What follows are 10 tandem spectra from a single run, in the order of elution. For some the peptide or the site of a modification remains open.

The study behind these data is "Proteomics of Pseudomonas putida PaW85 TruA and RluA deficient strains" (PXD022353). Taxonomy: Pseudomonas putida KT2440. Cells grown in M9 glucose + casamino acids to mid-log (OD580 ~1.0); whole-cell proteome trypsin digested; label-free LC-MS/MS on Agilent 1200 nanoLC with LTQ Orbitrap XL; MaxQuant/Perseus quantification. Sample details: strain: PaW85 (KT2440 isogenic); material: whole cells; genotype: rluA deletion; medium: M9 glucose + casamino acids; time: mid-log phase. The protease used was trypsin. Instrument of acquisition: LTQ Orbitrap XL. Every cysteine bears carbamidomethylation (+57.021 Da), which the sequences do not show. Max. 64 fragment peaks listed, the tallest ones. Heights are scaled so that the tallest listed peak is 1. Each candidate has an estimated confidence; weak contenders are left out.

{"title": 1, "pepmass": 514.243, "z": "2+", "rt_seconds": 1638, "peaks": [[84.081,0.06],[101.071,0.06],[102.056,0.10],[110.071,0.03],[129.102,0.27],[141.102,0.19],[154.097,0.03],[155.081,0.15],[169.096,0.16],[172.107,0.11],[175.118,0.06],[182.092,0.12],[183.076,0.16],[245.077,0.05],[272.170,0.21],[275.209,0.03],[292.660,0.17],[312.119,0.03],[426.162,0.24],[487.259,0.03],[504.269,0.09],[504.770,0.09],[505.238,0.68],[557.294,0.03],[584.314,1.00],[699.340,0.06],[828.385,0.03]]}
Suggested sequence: QAEDPSQPR (confidence 99%)
Ion assignments:
ion	m/z
y5+	584.314
precursor-H2O++	505.238
b4-H2O+	426.162
y2+	272.170
y5++	292.660
b2-NH3+	183.076
b2-H2O+	182.092
a2+	172.107
Imm-E	102.056
y6+	699.340
a1+	101.071
y1+	175.118
internal ED	245.077
y4+	487.259
y7+	828.385
b3-NH3+	312.119

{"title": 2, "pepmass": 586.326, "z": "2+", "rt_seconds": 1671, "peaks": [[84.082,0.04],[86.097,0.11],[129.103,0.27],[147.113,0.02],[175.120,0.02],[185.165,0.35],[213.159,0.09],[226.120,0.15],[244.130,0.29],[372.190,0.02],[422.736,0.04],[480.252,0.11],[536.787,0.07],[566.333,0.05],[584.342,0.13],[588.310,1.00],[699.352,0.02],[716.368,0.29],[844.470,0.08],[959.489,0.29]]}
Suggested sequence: VIDKQPTSQR (confidence 99%)
Ion assignments:
ion	m/z
y5+	588.310
a2+	185.165
y6+	716.368
internal DK	244.130
y8+	959.489
internal QP	226.120
b5+	584.342
y8++	480.252
Imm-L/I	86.097
b2+	213.159
y7+	844.470
y9++	536.787
b5-H2O+	566.333
y7++	422.736
Imm-K-NH3	84.082
y6-NH3+	699.352
y1+	175.120
internal DKQ	372.190

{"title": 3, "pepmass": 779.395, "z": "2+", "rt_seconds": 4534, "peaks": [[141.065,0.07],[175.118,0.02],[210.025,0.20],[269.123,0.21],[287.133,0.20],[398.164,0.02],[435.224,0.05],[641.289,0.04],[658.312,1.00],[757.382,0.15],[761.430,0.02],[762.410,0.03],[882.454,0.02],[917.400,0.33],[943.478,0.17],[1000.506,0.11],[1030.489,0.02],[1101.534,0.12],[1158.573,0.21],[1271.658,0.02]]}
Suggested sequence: GTQIGTGSVVPGQDNK (confidence 90%)
Ion assignments:
ion	m/z
y6+	658.312
b3-H2O+	269.123
y12+	1158.573
b3+	287.133
y9+	943.478
y7+	757.382
y11+	1101.534
y10+	1000.506
b2-H2O+	141.065
y6-NH3+	641.289
y13+	1271.658
internal PGQD	398.164
b10-H2O+	882.454

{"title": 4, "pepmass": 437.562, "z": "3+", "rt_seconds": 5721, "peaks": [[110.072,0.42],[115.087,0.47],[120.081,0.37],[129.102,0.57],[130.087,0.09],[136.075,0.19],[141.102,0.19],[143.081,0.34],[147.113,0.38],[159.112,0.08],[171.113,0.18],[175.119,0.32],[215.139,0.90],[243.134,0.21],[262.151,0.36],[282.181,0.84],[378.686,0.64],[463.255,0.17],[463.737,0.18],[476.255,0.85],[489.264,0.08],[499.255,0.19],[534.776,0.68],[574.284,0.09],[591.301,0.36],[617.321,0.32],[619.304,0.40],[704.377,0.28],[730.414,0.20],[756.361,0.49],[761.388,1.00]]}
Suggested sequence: LEAAGLHLDESR (confidence 99%)
Ion assignments:
ion	m/z
a2+	215.139
y10++	534.776
y6++	378.686
y6+	756.361
internal AA-CO	115.087
Imm-H	110.072
y5+	619.304
y2+	262.151
internal AA	143.081
y1+	175.119
b2+	243.134
y9++	499.255
y8++	463.737
internal GL	171.113

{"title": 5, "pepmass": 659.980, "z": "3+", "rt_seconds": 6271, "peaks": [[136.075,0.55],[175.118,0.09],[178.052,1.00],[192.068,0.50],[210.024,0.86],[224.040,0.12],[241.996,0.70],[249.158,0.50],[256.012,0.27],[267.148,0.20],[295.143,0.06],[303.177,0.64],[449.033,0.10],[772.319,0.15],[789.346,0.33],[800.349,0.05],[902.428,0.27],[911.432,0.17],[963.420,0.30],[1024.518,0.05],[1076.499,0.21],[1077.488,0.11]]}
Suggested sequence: LYEGEHAYILQNEDQR (confidence 90%)
Ion assignments:
ion	m/z
y2+	303.177
Imm-Y	136.075
a2+	249.158
y6+	789.346
b8+	963.420
y7+	902.428
b9+	1076.499
y6-NH3+	772.319
y1+	175.118
b7+	800.349

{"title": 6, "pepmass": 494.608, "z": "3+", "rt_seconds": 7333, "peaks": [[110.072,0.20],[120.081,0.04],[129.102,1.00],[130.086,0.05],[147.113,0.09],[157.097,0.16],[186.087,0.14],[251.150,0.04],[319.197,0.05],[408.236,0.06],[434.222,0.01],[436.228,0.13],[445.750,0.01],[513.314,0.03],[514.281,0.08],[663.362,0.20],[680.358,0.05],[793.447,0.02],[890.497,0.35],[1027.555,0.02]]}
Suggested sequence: GVGQIHPIFVDTAK (confidence 95%)
Ion assignments:
ion	m/z
a2+	129.102
y8+	890.497
Imm-H	110.072
y12++	663.362
b2+	157.097
internal GQ	186.087
internal GQIH	436.228
y1+	147.113
y9++	514.281
y3+	319.197
y1-NH3+	130.086
y6+	680.358
internal IH	251.150
Imm-F	120.081
y9+	1027.555
y7+	793.447
y8++	445.750
y4+	434.222

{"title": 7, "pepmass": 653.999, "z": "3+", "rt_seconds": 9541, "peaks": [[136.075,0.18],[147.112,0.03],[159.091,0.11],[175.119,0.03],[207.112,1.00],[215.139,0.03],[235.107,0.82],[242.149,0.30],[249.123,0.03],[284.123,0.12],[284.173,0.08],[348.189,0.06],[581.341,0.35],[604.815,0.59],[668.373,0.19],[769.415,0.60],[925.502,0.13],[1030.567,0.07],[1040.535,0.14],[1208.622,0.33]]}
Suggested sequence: SFLQFEPADGVTSPSLHK (confidence 99%)
Ion assignments:
ion	m/z
a2+	207.112
b2+	235.107
y7+	769.415
y12++	604.815
y5+	581.341
y12+	1208.622
internal LQ	242.149
y6+	668.373
y10+	1040.535
y9+	925.502
internal PAD	284.123
y2+	284.173
b3+	348.189
y1+	147.112

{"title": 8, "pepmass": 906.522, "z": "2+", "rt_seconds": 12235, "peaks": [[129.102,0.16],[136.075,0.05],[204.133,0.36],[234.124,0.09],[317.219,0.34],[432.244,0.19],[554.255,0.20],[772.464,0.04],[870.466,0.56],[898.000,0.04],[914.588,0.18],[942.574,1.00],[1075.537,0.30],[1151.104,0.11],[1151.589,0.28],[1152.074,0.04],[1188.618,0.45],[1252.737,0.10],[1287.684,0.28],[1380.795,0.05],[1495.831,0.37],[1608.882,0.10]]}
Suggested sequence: RILFLEGIPNVQDLGK (confidence 80%); RILFLEGLPNVQDLGK (confidence 10%)
Ion assignments (best match):
ion	m/z
b8+	942.574
y8+	870.466
b13+	1495.831
y2+	204.133
y3+	317.219
internal PNVQD	554.255
y4+	432.244
y1-H2O+	129.102
b11+	1252.737
b12+	1380.795
precursor-NH3++	898.000
b6+	772.464

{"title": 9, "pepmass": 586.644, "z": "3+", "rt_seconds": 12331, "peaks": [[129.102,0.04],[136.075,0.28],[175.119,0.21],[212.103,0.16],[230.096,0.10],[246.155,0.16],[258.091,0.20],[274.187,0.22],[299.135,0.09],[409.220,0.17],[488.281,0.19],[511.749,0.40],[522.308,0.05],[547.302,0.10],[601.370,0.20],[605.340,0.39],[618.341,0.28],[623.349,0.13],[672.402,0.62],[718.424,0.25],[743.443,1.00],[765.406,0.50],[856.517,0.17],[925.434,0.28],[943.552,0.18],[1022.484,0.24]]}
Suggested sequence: SIHAITIPCFAQMLR (confidence 99%)
Ion assignments:
ion	m/z
y6+	765.406
y8++	511.749
b6-H2O+	605.340
y7+	925.434
y5+	618.341
b7-H2O+	718.424
y8+	1022.484
y1+	175.119
internal PC	258.091
b4+	409.220
b6+	623.349
internal PC-CO	230.096
y4+	547.302
b5+	522.308

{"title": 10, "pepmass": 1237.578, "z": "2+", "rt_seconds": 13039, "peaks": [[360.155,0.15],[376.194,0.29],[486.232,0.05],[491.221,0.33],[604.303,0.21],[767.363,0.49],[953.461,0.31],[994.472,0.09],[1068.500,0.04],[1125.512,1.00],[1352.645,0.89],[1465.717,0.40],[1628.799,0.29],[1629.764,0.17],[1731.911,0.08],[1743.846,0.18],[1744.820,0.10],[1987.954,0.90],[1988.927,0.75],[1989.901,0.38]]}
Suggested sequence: VNGDTPFDYINLGDSVYLDNSR (confidence 95%)
Ion assignments:
ion	m/z
y10+	1125.512
y17+	1987.954
y12+	1352.645
y6+	767.363
y13+	1465.717
y4+	491.221
y8+	953.461
y3+	376.194
y14+	1628.799
y5+	604.303
y15+	1743.846
internal PFD	360.155
y17++	994.472
y9+	1068.500